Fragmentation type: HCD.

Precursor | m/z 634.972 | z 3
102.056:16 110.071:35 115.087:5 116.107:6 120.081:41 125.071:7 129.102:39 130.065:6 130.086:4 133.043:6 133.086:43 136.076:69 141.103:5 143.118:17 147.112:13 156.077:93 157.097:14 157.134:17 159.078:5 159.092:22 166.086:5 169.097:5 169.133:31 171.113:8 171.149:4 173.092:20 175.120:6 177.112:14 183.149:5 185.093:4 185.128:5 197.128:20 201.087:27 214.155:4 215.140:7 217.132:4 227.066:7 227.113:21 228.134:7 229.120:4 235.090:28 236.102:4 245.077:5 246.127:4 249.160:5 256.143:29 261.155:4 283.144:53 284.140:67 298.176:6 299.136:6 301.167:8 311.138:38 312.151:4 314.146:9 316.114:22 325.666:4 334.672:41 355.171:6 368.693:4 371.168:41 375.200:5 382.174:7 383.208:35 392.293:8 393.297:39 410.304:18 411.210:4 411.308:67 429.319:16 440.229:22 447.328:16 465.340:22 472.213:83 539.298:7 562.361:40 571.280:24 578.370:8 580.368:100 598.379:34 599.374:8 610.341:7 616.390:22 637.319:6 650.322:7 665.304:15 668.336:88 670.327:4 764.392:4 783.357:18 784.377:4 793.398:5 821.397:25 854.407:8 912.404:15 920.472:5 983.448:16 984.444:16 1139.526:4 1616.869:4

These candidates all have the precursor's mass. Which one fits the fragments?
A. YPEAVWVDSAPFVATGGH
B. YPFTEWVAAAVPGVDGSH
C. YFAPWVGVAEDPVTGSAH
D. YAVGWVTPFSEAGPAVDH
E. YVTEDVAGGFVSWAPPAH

It's C: YFAPWVGVAEDPVTGSAH.

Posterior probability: 0.99
Fragment ions:
ion	m/z
immonium E	102.06
immonium H	110.07
immonium F	120.08
VG-CO internal	129.10
immonium Y	136.08
AP-CO internal	141.10
VA-CO internal	143.12
y1	156.08
VG internal	157.10
immonium W	159.09
AP internal	169.10
PV-CO internal	169.13
VA internal	171.11
AE-CO internal	173.09
PV internal	197.13
AE internal	201.09
ED-H2O internal	227.07
y2	227.11
GVA internal	228.13
ED internal	245.08
PW-CO internal	256.14
a2	283.14
PW internal	284.14
PVT internal	298.18
b2	311.14
y3	314.15
AED internal	316.11
y7-H2O^2+	325.67
y7^2+	334.67
y4	371.17
b3	382.17
PWV internal	383.21
PWVG internal	440.23
y5	472.21
PWVGV internal	539.30
y6	571.28
y7-H2O	650.32
b5	665.30
y7	668.34
y8	783.36
a7	793.40
b7	821.40
y9	912.40
b8	920.47
y10	983.45
y10 isotope	984.44
y12	1139.53